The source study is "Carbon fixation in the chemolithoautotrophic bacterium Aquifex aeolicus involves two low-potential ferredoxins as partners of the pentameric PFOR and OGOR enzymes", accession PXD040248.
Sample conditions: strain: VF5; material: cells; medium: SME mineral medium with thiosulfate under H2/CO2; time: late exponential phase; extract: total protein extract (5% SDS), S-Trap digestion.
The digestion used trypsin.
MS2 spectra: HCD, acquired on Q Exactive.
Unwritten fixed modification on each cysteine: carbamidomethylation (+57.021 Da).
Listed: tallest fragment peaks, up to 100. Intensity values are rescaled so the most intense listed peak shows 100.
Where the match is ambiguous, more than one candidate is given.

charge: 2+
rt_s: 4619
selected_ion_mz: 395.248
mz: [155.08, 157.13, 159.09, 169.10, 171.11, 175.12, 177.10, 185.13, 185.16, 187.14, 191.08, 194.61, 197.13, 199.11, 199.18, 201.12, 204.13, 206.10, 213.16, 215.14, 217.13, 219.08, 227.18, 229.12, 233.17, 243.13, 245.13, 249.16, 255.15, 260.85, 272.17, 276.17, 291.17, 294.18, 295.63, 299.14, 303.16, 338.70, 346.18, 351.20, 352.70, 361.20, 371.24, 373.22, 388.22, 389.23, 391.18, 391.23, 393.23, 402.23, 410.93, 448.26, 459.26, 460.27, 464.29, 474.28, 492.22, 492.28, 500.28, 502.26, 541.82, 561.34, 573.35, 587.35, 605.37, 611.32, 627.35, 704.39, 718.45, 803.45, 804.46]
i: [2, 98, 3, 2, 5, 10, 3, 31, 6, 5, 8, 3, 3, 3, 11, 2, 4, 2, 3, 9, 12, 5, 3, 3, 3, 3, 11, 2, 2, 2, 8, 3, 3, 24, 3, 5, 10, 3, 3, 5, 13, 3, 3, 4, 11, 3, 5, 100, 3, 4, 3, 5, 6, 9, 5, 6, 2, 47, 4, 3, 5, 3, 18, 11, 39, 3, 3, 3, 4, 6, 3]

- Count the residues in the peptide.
  The peptide is 7 residues long.

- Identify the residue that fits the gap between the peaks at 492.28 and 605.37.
  Here the gap is 113.09, a match for leucine or isoleucine (L/I) with its residue mass of 113.08.

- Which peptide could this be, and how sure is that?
  ALITPFK
Certainty: firm, 99%

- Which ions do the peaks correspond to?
  391.23 → y3
157.13 → a2
492.28 → y4
605.37 → y5
185.13 → b2
294.18 → y2
217.13 → int PF-CO
587.35 → y5-H2O
199.18 → int LI-CO
245.13 → int PF
215.14 → int IT
459.26 → int ITPF
187.14 → int IT-CO
171.11 → int TP-CO
718.45 → y6
373.22 → y3-H2O
346.18 → int TPF
227.18 → int LI
276.17 → y2-H2O
197.13 → int IT-H2O
199.11 → int TP

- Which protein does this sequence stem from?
  4-hydroxy-tetrahydrodipicolinate synthase (dapA, O67216), residues 8 to 14.

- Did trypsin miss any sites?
  It has none.

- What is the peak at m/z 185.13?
  m/z 185.13 is due to b2, that is, the first 2 residues (AL), charge 1+.